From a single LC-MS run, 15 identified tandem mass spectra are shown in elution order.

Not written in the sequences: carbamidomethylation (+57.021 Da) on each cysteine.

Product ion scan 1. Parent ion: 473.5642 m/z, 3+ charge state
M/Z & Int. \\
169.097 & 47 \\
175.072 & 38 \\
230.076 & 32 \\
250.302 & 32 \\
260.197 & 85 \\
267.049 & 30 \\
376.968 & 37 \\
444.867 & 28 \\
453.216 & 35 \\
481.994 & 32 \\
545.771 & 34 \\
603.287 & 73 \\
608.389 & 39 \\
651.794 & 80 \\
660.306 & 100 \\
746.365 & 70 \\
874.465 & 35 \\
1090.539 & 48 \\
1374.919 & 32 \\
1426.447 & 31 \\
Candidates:
1. VNDSEKENNELK - 99%
Theoretical neutral mass: 1417.6685 Da
Protein: C2 NT-type domain-containing protein (EHI_169670, C4M8U8)
Location: 426-437
Species: Entamoeba histolytica
Annotated peaks: 230.076 = ND internal, 260.197 = y2, 545.771 = y9^2, 603.287 = y10^2, 651.794 = y11-NH3^2, 660.306 = y11^2, 746.365 = y6, 874.465 = y7, 1090.539 = y9

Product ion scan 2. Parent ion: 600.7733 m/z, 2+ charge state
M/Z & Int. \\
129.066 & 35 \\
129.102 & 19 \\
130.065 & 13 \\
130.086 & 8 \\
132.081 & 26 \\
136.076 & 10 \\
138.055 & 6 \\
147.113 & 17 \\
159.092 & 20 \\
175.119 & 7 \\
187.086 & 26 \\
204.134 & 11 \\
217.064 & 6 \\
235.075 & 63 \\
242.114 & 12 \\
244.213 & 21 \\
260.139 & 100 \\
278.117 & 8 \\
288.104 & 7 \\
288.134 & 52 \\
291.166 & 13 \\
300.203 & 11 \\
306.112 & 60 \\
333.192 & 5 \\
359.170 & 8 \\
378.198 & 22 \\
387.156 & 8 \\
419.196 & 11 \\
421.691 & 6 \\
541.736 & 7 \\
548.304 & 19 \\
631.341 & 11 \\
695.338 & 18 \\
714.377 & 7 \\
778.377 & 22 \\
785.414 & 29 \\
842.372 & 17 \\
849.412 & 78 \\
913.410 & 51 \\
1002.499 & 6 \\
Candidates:
1. TWAM[+15.9949]M[+15.9949]GLSSGK - 99%
Theoretical neutral mass: 1199.5315 Da
Protein: Ubiquitin-activating enzyme, putative (EHI_020270, C4M7T9)
Location: 435-445
Species: Entamoeba histolytica
Annotated peaks: 129.102 = y1-H2O, 130.086 = y1-NH3, 147.113 = y1, 159.092 = imm(W), 204.134 = y2, 260.139 = a2, 288.134 = b2, 291.166 = y3, 359.170 = b3, 378.198 = y4, 421.691 = y8^2, 541.736 = y10-NH3^2, 548.304 = y6, 631.341 = y7-CH4SO, 695.338 = y7, 778.377 = y8-CH4SO, 842.372 = y8, 849.412 = y9-CH4SO, 913.410 = y9

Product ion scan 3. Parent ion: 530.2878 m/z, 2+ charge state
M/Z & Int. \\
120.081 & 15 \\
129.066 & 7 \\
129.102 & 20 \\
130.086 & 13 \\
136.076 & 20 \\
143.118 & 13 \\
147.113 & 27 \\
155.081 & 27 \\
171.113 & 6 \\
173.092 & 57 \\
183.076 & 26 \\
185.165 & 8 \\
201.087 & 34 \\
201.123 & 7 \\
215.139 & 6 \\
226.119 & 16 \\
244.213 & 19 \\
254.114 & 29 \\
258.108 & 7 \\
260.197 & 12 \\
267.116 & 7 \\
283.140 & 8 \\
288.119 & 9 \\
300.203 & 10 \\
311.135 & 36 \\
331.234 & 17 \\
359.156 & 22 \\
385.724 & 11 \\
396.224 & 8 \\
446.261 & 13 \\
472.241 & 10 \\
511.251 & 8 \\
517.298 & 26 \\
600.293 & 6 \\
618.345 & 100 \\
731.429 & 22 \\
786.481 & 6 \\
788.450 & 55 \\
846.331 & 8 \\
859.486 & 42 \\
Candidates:
1. EAAGLTADAIK - 99%
Theoretical neutral mass: 1058.5608 Da
Protein: Filopodin, putative (EHI_080740, C4M9P2)
Location: 785-795
Species: Entamoeba histolytica
Annotated peaks: 129.066 = AG internal, 129.102 = y1-H2O, 130.086 = y1-NH3, 143.118 = GL-CO internal, 147.113 = y1, 171.113 = GL internal, 173.092 = a2, 183.076 = b2-H2O, 201.087 = b2, 215.139 = LT internal, 254.114 = b3-H2O, 258.108 = ADA internal, 260.197 = y2, 288.119 = TAD internal, 311.135 = b4-H2O, 331.234 = y3, 359.156 = TADA internal, 385.724 = y8-H2O^2, 446.261 = y4, 517.298 = y5, 618.345 = y6, 731.429 = y7, 788.450 = y8, 859.486 = y9

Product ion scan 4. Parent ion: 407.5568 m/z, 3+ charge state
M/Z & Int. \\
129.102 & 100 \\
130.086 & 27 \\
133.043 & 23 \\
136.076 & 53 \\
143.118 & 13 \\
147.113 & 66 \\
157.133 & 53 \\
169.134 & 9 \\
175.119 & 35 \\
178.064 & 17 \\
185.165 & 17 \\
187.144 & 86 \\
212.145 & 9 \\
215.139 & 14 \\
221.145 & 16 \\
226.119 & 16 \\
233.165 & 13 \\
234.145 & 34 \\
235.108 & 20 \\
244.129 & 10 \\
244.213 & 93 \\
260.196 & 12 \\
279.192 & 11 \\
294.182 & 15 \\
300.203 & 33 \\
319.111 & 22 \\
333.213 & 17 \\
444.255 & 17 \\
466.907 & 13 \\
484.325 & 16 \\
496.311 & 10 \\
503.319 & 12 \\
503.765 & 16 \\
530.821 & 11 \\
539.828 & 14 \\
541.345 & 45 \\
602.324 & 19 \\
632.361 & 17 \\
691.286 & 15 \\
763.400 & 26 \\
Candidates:
1. TLDKMEGIVSK - 99%
Theoretical neutral mass: 1219.6482 Da
Protein: LIM zinc finger domain containing protein (EHI_161940, C4M6N7)
Location: 135-145
Species: Entamoeba histolytica
Annotated peaks: 129.102 = y1-H2O, 130.086 = y1-NH3, 147.113 = y1, 187.144 = a2, 215.139 = b2, 234.145 = y2, 333.213 = y3, 503.319 = y5, 503.765 = y9^2, 632.361 = y6, 763.400 = y7

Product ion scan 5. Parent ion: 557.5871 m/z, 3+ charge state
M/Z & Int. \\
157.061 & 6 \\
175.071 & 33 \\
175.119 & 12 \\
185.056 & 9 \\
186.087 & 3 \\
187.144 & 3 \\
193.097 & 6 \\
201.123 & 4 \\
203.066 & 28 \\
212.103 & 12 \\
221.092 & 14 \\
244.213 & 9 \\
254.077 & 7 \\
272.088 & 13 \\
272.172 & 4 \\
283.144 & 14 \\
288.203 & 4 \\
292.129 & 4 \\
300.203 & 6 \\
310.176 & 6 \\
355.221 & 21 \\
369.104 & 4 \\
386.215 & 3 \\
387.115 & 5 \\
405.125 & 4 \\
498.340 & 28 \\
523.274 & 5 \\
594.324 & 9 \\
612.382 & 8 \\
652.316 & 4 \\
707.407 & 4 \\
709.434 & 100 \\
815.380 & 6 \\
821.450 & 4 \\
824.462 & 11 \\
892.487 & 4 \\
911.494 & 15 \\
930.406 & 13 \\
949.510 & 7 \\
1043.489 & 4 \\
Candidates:
1. FYESTIDYEHNPR - 90%
Theoretical neutral mass: 1669.7372 Da
Protein: Dedicator of cytokinesis protein (EHI_017610, C4M3G6)
Location: 2135-2147
Species: Entamoeba histolytica
Annotated peaks: 175.119 = y1, 272.172 = y2, 283.144 = a2, 386.215 = y3, 523.274 = y4, 652.316 = y5, 815.380 = y6, 930.406 = y7, 1043.489 = y8
Probable second peptide in the scan: YGANIGQVYK (2+), giving 221.092 = b2, 292.129 = b3, 310.176 = y2, 594.324 = y5, 707.407 = y6, 821.450 = y7, 892.487 = y8, 949.510 = y9

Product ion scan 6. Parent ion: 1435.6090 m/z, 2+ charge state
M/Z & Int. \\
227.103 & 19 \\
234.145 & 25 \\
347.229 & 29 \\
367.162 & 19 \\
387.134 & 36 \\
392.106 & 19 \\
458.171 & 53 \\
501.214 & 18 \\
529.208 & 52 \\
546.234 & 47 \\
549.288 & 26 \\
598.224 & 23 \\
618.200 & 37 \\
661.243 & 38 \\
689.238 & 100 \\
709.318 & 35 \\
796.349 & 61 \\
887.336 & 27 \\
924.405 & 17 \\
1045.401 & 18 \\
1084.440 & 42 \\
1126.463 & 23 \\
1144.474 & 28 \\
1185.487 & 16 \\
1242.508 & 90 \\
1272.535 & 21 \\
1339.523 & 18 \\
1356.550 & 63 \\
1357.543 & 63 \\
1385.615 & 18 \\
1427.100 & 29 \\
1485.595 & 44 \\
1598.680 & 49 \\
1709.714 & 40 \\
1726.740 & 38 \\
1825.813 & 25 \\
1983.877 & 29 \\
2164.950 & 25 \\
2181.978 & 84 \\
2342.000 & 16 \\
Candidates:
1. APECACPTGTVQLENGTCQSCSDLSK - 99%
Theoretical neutral mass: 2869.1987 Da
Protein: EGF-like domain-containing protein (EHI_006980, A0A8U0WPN4)
Location: 758-783
Species: Entamoeba histolytica
Annotated peaks: 227.103 = PE internal, 234.145 = y2, 347.229 = y3, 387.134 = PEC internal, 392.106 = CAC internal, 458.171 = b4, 501.214 = a5, 529.208 = b5, 549.288 = y5, 618.200 = PECAC internal, 661.243 = a6, 689.238 = b6, 709.318 = y6, 796.349 = y7, 887.336 = b8, 924.405 = y8, 1045.401 = b10, 1084.440 = y9, 1126.463 = b11-H2O, 1144.474 = b11, 1185.487 = y10, 1242.508 = y11, 1272.535 = b12, 1339.523 = y12-NH3, 1356.550 = y12, 1357.543 = y12 13C, 1385.615 = b13, 1427.100 = parent-NH3^2, 1485.595 = y13, 1598.680 = y14, 1709.714 = y15-NH3, 1726.740 = y15, 1825.813 = y16, 1983.877 = y18, 2164.950 = y20-NH3, 2181.978 = y20, 2342.000 = y21

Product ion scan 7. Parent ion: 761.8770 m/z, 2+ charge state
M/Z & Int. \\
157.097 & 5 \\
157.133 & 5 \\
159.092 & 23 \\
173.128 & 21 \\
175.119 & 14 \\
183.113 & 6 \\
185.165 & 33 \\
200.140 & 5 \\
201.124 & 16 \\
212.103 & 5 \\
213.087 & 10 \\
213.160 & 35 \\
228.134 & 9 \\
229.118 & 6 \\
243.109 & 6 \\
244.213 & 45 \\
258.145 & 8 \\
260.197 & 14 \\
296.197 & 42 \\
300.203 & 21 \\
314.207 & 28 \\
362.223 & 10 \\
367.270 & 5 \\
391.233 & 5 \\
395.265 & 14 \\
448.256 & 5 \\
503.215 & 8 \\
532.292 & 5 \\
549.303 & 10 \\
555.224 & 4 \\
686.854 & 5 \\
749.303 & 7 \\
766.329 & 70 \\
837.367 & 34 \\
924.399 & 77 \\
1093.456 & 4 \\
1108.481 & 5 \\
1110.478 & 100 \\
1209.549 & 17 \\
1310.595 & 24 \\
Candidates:
1. LVTVWSAPNYCGR - 99%
Theoretical neutral mass: 1521.7398 Da
Annotated peaks: 159.092 = imm(W), 173.128 = VT-CO internal, 175.119 = y1, 183.113 = VT-H2O internal, 185.165 = a2, 201.124 = VT internal, 212.103 = PN internal, 213.160 = b2, 296.197 = b3-H2O, 314.207 = b3, 395.265 = b4-H2O, 749.303 = y6-NH3, 766.329 = y6, 837.367 = y7, 924.399 = y8, 1093.456 = y9-NH3, 1110.478 = y9, 1209.549 = y10, 1310.595 = y11

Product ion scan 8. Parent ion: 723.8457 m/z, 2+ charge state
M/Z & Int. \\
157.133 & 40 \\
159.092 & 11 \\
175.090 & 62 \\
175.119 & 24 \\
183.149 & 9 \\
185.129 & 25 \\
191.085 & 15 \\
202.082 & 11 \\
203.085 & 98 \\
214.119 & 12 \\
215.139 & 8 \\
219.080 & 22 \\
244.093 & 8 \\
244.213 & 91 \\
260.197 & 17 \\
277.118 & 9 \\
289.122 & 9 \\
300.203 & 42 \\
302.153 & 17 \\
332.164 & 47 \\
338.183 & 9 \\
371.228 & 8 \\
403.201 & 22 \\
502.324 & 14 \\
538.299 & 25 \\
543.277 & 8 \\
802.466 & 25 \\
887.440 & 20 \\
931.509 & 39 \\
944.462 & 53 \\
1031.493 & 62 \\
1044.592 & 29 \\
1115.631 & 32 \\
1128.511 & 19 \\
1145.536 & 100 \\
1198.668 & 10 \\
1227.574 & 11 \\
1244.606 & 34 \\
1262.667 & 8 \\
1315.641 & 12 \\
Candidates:
1. MAVNSGYWSLYR - 99%
Theoretical neutral mass: 1445.6762 Da
Protein: pyruvate dehydrogenase (NADP(+)) (EHI_051060, C4LTX6)
Location: 1081-1092
Species: Entamoeba histolytica
Annotated peaks: 159.092 = imm(W), 175.090 = a2, 175.119 = y1, 202.082 = NS internal, 203.085 = b2, 214.119 = VN internal, 302.153 = b3, 338.183 = y2, 538.299 = y4, 887.440 = y6, 944.462 = y7, 1031.493 = y8, 1128.511 = y9-NH3, 1145.536 = y9, 1227.574 = y10-NH3, 1244.606 = y10, 1315.641 = y11
Probable second peptide in the scan: AIM[+15.9949]ALESNVLEIK (2+), giving 185.129 = b2, 260.197 = y2, 332.164 = b3, 403.201 = b4, 502.324 = y4, 802.466 = y7, 931.509 = y8, 1044.592 = y9, 1115.631 = y10, 1262.667 = y11

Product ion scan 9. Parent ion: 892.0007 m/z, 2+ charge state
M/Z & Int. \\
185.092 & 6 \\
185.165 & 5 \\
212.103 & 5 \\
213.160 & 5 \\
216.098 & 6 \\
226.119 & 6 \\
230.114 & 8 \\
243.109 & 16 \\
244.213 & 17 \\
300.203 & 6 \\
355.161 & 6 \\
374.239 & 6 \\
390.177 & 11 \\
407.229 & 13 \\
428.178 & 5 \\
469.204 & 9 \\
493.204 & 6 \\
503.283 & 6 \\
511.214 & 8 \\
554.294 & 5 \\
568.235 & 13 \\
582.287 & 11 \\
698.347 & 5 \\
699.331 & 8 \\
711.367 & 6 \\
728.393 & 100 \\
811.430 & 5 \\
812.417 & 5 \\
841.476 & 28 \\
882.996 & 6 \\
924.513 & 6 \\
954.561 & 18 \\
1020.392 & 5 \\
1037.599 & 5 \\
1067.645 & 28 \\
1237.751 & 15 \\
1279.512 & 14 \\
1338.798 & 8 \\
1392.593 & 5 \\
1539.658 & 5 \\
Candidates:
1. QTNTTGILIIPQENIK - 99%
Theoretical neutral mass: 1781.9887 Da
Protein: UDP-glucose:glycoprotein glucosyltransferase, putative (EHI_015280, C4M0W6)
Location: 136-151
Species: Entamoeba histolytica
Annotated peaks: 212.103 = b2-H2O, 216.098 = TN internal, 226.119 = PQ internal, 230.114 = b2, 355.161 = PQE internal, 374.239 = y3, 428.178 = b4-NH3, 469.204 = PQEN internal, 503.283 = y4, 582.287 = PQENI internal, 698.347 = b7-H2O, 699.331 = b7-NH3, 711.367 = y6-NH3, 728.393 = y6, 811.430 = b8-H2O, 812.417 = b8-NH3, 841.476 = y7, 882.996 = parent-H2O^2, 924.513 = b9-H2O, 954.561 = y8, 1037.599 = b10-H2O, 1067.645 = y9, 1237.751 = y11, 1338.798 = y12

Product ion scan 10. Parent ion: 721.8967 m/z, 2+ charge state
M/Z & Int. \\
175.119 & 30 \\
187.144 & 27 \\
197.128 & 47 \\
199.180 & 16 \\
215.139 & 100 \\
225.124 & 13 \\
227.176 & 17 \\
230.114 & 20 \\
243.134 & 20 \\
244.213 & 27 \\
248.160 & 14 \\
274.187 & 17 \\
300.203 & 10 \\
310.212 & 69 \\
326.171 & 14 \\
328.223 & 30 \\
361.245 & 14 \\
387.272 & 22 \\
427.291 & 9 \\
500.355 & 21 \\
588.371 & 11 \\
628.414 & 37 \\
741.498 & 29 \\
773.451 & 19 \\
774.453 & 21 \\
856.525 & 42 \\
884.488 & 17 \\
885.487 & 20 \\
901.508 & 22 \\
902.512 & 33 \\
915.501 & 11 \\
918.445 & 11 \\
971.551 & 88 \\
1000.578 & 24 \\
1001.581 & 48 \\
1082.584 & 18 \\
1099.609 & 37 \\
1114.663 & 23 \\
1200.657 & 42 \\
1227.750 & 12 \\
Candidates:
1. ELTQDDIQLLVR - 99%
Theoretical neutral mass: 1441.7777 Da
Protein: Eukaryotic translation initiation factor 5B (EHI_127340, C4LX06)
Location: 871-882
Species: Entamoeba histolytica
Annotated peaks: 175.119 = y1, 199.180 = LL-CO internal, 215.139 = a2, 225.124 = b2-H2O, 227.176 = LL internal, 230.114 = TQ internal, 243.134 = b2, 274.187 = y2, 326.171 = b3-H2O, 387.272 = y3, 500.355 = y4, 628.414 = y5, 741.498 = y6, 856.525 = y7, 971.551 = y8, 1082.584 = y9-NH3, 1099.609 = y9, 1200.657 = y10
Probable second peptide in the scan: ITLLVQNAGAVLTK (2+), giving 248.160 = y2, 328.223 = b3, 361.245 = y3, 588.371 = y6, 773.451 = y8, 901.508 = y9, 1000.578 = y10

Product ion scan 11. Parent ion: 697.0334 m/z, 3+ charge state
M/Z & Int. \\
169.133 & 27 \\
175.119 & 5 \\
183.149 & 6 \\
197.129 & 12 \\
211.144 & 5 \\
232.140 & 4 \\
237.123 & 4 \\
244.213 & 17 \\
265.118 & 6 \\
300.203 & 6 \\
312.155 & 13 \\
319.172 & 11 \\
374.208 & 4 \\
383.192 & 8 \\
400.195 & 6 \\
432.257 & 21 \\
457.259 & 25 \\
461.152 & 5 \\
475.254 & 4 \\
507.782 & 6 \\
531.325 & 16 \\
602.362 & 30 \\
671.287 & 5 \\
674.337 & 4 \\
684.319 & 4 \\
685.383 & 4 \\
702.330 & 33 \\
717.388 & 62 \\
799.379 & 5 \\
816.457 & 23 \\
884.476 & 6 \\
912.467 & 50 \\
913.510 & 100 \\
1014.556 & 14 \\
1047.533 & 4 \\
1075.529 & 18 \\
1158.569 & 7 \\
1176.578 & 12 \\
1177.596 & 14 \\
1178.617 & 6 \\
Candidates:
1. KISDEEPLYTPVDAVLSGR - 99%
Theoretical neutral mass: 2088.0739 Da
Annotated peaks: 169.133 = PV-CO internal, 175.119 = y1, 183.149 = PL-CO internal, 197.129 = PV internal, 211.144 = PL internal, 232.140 = y2, 237.123 = YT-CO internal, 265.118 = YT internal, 312.155 = PVD internal, 319.172 = y3, 374.208 = PLY internal, 383.192 = PVDA internal, 400.195 = b7^2, 432.257 = y4, 457.259 = y9^2, 461.152 = SDEE internal, 475.254 = PLYT internal, 507.782 = y10^2, 531.325 = y5, 602.362 = y6, 674.337 = a6, 684.319 = b6-H2O, 685.383 = y13-H2O^2, 702.330 = b6, 717.388 = y7, 799.379 = b7, 816.457 = y8, 884.476 = a8, 912.467 = b8, 913.510 = y9, 1014.556 = y10, 1047.533 = a9, 1075.529 = b9, 1158.569 = b10-H2O, 1176.578 = b10

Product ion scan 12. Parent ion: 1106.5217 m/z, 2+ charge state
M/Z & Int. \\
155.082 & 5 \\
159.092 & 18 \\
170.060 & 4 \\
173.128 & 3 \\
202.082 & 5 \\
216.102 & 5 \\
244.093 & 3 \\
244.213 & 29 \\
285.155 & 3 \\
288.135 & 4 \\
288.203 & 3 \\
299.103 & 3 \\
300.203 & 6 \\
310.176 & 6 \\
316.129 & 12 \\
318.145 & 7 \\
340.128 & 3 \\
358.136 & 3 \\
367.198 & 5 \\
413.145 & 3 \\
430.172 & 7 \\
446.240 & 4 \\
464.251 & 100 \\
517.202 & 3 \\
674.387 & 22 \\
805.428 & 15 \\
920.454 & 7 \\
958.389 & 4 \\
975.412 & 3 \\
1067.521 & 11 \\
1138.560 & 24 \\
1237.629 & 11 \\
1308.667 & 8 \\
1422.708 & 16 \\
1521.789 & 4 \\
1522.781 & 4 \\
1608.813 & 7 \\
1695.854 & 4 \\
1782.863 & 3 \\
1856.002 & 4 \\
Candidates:
1. WENSSSVNAVAFDMPIPGYK - 99%
Theoretical neutral mass: 2211.0307 Da
Protein: Alpha-1,4 glucan phosphorylase (EHI_138380, C4M3I0)
Location: 244-263
Species: Entamoeba histolytica
Annotated peaks: 155.082 = PG internal, 159.092 = imm(W), 202.082 = NS internal, 244.093 = EN internal, 285.155 = VNA internal, 288.135 = a2, 310.176 = y2, 316.129 = b2, 318.145 = PGY internal, 367.198 = y3, 413.145 = b3-NH3, 430.172 = b3, 446.240 = y4-H2O, 464.251 = y4, 517.202 = b4, 674.387 = y6, 805.428 = y7, 920.454 = y8, 958.389 = b9-NH3, 975.412 = b9, 1067.521 = y9, 1138.560 = y10, 1237.629 = y11, 1308.667 = y12, 1422.708 = y13, 1521.789 = y14, 1522.781 = y14 13C, 1608.813 = y15, 1695.854 = y16, 1782.863 = y17

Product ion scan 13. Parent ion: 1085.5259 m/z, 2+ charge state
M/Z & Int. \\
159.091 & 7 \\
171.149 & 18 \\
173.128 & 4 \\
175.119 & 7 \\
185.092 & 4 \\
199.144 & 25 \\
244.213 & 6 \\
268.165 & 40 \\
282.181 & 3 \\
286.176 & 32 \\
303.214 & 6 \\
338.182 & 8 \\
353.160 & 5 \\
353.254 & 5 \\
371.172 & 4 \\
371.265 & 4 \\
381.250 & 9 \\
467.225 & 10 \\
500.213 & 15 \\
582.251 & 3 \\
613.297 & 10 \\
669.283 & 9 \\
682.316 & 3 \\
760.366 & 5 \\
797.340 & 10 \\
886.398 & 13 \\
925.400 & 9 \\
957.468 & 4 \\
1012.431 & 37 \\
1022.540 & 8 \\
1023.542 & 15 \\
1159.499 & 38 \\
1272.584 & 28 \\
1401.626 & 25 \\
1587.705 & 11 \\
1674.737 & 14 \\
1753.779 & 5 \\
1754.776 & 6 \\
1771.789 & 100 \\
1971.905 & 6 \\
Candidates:
1. VVSLPSWELFSQQSDEYR - 99%
Theoretical neutral mass: 2169.0378 Da
Annotated peaks: 159.091 = imm(W), 171.149 = a2, 175.119 = y1, 185.092 = PS internal, 199.144 = b2, 268.165 = b3-H2O, 286.176 = b3, 338.182 = y2, 353.160 = PSW-H2O internal, 371.172 = PSW internal, 381.250 = b4-H2O, 467.225 = y3, 500.213 = PSWE internal, 582.251 = y4, 613.297 = PSWEL internal, 669.283 = y5, 760.366 = PSWELF internal, 797.340 = y6, 886.398 = y14^2, 925.400 = y7, 1012.431 = y8, 1159.499 = y9, 1272.584 = y10, 1401.626 = y11, 1587.705 = y12, 1674.737 = y13, 1753.779 = y14-H2O, 1754.776 = y14-NH3, 1771.789 = y14, 1971.905 = y16

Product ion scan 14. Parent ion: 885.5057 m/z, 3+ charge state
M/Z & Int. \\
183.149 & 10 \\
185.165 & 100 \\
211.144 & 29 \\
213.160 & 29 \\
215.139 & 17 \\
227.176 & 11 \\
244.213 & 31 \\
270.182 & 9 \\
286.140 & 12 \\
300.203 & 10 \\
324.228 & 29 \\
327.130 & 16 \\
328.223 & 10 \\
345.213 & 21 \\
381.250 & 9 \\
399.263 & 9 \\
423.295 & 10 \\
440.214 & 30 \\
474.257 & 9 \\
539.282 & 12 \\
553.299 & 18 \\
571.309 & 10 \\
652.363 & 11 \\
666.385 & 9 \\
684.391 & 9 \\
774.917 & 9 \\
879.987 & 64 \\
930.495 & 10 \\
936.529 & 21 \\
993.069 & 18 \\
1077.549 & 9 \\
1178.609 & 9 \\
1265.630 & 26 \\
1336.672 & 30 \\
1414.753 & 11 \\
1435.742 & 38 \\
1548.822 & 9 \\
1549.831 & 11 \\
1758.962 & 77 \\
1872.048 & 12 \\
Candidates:
1. VIGDATILLPLIVASTFAQKEEPTK - 99%
Theoretical neutral mass: 2653.4942 Da
Protein: Deoxyhypusine synthase, putative (EHI_006030, C4M2N7)
Location: 312-336
Species: Entamoeba histolytica
Annotated peaks: 183.149 = LP-CO internal, 185.165 = a2, 211.144 = LP internal, 213.160 = b2, 215.139 = TI internal, 227.176 = IL internal, 270.182 = b3, 286.140 = IGD internal, 324.228 = LLP internal, 328.223 = TIL internal, 345.213 = y3, 399.263 = ATIL internal, 423.295 = PLIV internal, 474.257 = y4, 539.282 = y9^2, 652.363 = b7-H2O, 774.917 = y14^2, 879.987 = y16^2, 930.495 = y8, 936.529 = y17^2, 993.069 = y18^2, 1077.549 = y9, 1178.609 = y10, 1265.630 = y11, 1336.672 = y12, 1435.742 = y13, 1548.822 = y14, 1549.831 = y14 13C, 1758.962 = y16, 1872.048 = y17

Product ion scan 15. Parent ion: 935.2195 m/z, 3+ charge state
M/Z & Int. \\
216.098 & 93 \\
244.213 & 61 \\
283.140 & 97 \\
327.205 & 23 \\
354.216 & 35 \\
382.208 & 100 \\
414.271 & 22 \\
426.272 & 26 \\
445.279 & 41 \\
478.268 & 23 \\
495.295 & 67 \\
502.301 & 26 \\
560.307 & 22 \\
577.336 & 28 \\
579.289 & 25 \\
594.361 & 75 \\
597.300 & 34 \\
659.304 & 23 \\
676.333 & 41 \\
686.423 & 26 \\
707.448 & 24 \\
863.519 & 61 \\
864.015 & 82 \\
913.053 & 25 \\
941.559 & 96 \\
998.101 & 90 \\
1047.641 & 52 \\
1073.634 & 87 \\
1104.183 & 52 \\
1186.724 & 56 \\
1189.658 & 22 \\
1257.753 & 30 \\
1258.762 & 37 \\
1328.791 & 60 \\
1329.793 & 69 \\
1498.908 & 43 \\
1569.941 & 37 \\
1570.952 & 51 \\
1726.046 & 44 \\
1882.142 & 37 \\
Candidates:
1. SQPANVLVIGVGVAGLAAISTAKALGAQVK - 99%
Theoretical neutral mass: 2802.6331 Da
Annotated peaks: 216.098 = b2, 283.140 = PAN internal, 327.205 = NVL internal, 382.208 = PANV internal, 426.272 = NVLV internal, 445.279 = y4, 495.295 = PANVL internal, 502.301 = y5, 579.289 = b6-H2O, 594.361 = PANVLV internal, 597.300 = b6, 686.423 = y7, 863.519 = y19^2, 864.015 = y19^2 13C, 913.053 = y20^2, 941.559 = y21^2, 998.101 = y22^2, 1047.641 = y23^2, 1073.634 = y11, 1104.183 = y24^2, 1186.724 = y12, 1257.753 = y13, 1258.762 = y13 13C, 1328.791 = y14, 1329.793 = y14 13C, 1498.908 = y16, 1569.941 = y17, 1570.952 = y17 13C, 1726.046 = y19, 1882.142 = y21

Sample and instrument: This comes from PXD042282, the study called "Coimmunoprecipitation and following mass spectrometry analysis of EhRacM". Species of origin: Entamoeba histolytica HM-1:IMSS. Experimental condition: strain: HM-1:IMSS; material: trophozoites; genotype: empty vector (pEhEx-HA mock); treatment: DSP crosslinking; medium: BIS medium; extract: anti-HA co-immunoprecipitation eluate. Proteolysis was carried out with trypsin. Tandem mass spectra were obtained on Orbitrap Fusion Lumos.